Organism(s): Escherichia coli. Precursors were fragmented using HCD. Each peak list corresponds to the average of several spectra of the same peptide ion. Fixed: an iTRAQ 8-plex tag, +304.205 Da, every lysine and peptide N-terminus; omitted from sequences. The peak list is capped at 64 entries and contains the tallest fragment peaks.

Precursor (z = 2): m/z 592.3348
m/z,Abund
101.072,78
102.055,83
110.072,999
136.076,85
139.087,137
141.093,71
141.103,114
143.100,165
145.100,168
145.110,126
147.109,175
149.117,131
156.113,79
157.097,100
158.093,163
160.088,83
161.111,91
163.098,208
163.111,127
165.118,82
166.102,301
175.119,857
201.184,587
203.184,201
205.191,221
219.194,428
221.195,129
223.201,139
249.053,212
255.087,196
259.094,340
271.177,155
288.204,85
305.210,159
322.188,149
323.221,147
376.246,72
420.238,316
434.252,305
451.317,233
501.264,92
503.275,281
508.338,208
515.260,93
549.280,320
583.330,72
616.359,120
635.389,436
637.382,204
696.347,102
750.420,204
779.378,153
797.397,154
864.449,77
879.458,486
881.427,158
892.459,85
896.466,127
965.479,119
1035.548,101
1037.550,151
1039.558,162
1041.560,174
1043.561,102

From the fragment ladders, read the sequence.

Neutral precursor mass: 1182.655 Da, from m/z 592.3348 at charge 2+.

Reading from the C-terminal end, the y series starts at water plus a proton (19.018):
y1 175.119: +156.101 = R
y2 288.204: +113.085 = L/I
y? 635.389: +347.185 = residues not identified by this step
y? 750.420: +115.031 = D
Going from the last y ion to the whole peptide (MH+): 433.24 = E with the terminal +304.21

b ions read from the N-terminal end; the starting point is a proton (1.007):
b1 434.252: +433.245 = E with the terminal +304.21
b2 549.280: +115.028 = D
b3 696.347: +147.067 = F
b4 797.397: +101.050 = T
b5 896.466: +99.069 = V
What is left from the last b ion to MH+ less water: 269.19 = a gap consistent with L/I + R

Sequence matched: EDFTVLR (theoretical mass 1182.655 Da). The mass differences alone cannot distinguish L from I.

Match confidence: 0.99
Matched peaks: 102.055 (imm E), 158.093 (y1-NH3), 175.119 (y1), 271.177 (y2-NH3), 288.204 (y2), 305.210 (intact tag), 434.252 (b1), 549.280 (b2), 583.330 (precursor-H2O²⁺), 635.389 (y5), 696.347 (b3), 750.420 (y6), 779.378 (b4-H2O), 797.397 (b4), 896.466 (b5)